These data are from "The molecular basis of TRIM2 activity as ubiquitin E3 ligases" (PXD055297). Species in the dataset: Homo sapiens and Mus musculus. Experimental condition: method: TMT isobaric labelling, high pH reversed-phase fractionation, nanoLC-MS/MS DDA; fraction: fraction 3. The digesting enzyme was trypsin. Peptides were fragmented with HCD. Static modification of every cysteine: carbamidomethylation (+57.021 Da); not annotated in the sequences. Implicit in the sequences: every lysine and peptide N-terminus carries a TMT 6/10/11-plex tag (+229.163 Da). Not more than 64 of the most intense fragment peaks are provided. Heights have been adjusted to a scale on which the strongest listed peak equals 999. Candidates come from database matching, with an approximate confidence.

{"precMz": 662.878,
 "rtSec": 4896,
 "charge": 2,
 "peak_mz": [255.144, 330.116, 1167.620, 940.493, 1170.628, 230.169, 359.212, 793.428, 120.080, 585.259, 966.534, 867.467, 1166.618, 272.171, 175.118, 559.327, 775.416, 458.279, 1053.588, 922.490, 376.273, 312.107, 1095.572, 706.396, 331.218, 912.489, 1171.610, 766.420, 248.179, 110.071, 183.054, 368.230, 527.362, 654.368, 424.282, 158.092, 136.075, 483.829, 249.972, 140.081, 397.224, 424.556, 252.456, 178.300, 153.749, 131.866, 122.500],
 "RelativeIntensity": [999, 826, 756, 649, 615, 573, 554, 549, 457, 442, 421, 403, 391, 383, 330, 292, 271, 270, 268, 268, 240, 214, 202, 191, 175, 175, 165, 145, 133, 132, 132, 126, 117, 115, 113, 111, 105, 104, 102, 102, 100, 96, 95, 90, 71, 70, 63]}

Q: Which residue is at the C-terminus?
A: R, that is, arginine.

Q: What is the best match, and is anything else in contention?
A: EVTFSFLPR
Est. probability: 0.95

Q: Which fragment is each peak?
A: imm F at 120.080, y1-17 at 158.092, y1 at 175.118, intact tag at 230.169, y2-17 at 255.144, y2 at 272.171, a1 at 331.218, b1 at 359.212, y3-17 at 368.230, b2 at 458.279, b3 at 559.327, prec-17^2+ at 654.368, b4 at 706.396, y6 at 766.420, b5-18 at 775.416, b5 at 793.428, y7 at 867.467, b6-18 at 922.490, b6 at 940.493, y8 at 966.534, b7 at 1053.588

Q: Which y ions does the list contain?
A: y1, y2, y6, y7 and y8.